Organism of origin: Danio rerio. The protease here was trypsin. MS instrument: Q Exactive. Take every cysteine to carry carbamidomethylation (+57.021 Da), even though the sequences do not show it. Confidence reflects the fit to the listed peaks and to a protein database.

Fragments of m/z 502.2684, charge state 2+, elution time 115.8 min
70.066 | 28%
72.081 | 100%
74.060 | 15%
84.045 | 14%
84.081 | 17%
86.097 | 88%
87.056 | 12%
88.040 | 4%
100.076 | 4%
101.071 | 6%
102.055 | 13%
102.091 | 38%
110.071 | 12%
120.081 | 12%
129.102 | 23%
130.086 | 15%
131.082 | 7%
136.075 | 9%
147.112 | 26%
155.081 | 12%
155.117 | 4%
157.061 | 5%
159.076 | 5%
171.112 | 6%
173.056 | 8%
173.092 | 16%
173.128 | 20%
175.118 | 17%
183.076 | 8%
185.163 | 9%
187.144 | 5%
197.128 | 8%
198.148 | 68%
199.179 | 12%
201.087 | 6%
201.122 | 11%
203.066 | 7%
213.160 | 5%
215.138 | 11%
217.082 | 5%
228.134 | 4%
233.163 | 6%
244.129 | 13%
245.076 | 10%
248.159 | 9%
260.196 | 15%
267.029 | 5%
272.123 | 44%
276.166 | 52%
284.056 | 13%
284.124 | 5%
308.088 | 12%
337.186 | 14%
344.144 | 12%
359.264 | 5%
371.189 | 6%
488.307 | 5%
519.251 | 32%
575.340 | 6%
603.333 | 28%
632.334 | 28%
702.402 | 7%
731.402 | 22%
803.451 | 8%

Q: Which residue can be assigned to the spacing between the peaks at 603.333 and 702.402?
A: The step is 99.069; valine (V) has residue mass 99.068 and matches it.

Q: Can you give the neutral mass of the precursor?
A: 1002.522 Da, which is the difference m/z − 1.00728 multiplied by 2.

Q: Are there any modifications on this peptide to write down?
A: Nope.

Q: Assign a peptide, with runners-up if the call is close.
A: EATVDEVIK
Reliability: 0.99

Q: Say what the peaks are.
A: 72.081 (immonium V), 86.097 (immonium L/I), 603.333 (y(5)), 147.112 (y(1)), 129.102 (y(1)-H2O), 84.081 (immonium K-NH3), 173.092 (a(2)), 130.086 (y(1)-NH3), 74.060 (immonium T), 260.196 (y(2)), 84.045 (immonium E-H2O), 102.055 (a(1)), 344.144 (int. VDE), 183.076 (b(2)-H2O), 803.451 (y(7)), 702.402 (y(6)), 201.087 (b(2)), 488.307 (y(4)), 284.124 (b(3)-H2O), 359.264 (y(3)), 88.040 (immonium D)

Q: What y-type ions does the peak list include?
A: y1, y2, y3, y4, y5, y6 and y7.

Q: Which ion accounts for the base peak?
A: The peak at m/z 72.081 comes from immonium V, that is, the immonium ion of valine.

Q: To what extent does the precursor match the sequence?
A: The mass error is -1.1 ppm, as the calculated m/z is 502.2689.